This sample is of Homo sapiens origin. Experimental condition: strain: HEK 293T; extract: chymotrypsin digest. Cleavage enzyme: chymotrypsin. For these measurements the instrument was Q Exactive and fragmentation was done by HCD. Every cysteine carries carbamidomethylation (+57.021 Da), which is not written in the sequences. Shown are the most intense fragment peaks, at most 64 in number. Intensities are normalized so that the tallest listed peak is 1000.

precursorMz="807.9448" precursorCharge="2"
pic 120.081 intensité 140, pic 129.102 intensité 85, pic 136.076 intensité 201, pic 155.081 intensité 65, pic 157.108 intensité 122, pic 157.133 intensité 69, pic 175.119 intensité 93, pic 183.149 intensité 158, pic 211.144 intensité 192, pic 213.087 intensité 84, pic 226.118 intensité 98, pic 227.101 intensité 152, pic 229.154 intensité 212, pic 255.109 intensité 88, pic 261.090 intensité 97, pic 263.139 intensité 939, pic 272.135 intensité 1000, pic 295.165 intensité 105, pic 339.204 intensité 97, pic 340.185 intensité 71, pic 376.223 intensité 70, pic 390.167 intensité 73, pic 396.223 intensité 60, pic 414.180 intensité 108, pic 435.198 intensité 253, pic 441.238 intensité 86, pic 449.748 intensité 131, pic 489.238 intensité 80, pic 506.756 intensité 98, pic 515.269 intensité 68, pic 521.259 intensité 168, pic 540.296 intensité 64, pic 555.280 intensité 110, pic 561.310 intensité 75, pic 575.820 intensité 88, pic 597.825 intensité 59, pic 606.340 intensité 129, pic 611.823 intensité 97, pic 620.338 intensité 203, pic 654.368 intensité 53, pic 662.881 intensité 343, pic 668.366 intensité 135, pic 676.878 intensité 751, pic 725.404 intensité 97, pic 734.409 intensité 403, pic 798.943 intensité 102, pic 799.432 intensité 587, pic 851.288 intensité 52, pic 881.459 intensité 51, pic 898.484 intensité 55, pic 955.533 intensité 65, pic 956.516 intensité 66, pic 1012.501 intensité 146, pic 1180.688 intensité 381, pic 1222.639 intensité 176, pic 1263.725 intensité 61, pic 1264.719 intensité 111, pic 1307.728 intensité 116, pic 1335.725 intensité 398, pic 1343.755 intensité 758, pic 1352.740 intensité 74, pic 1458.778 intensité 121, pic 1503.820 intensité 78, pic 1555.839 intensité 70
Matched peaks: y2 at 263.139, y3 at 376.223, y10 at 1180.688, y11 at 1343.755, y12 at 1458.778, b2 at 272.135, b3 at 435.198, b7 at 898.484, b7 2+ at 449.748, b8 2+ at 515.269, b10 2+ at 620.338, b11 at 1352.740, b11 2+ at 676.878, b12 2+ at 725.404, b2-NH3 at 255.109, b7-NH3 at 881.459, b7-NH3 2+ at 441.238, b8-NH3 at 1012.501, b8-NH3 2+ at 506.756, b9-NH3 2+ at 555.280, b10-NH3 at 1222.639, b10-NH3 2+ at 611.823, b11-NH3 at 1335.725, b11-NH3 2+ at 668.366, precursor-H2O 2+ at 798.943, precursor-NH3 2+ at 799.432, int PL-CO at 183.149, int PL at 211.144, F immonium at 120.081, Y immonium at 136.076
Possible peptides: {"RDYPPLRMPIIPF": "almost certain"}
Calculated mass: 1613.8752 Da; Mass error: -0.1 ppm; Matched intensity: 68%; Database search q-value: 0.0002; Source protein: Very-long-chain enoyl-CoA reductase (TECR, Q9NZ01); Position in protein: 294-306; Species: Homo sapiens; Neutral mass: 1613.875 Da; Order not shown by the fragments: P4-R7, P9-I10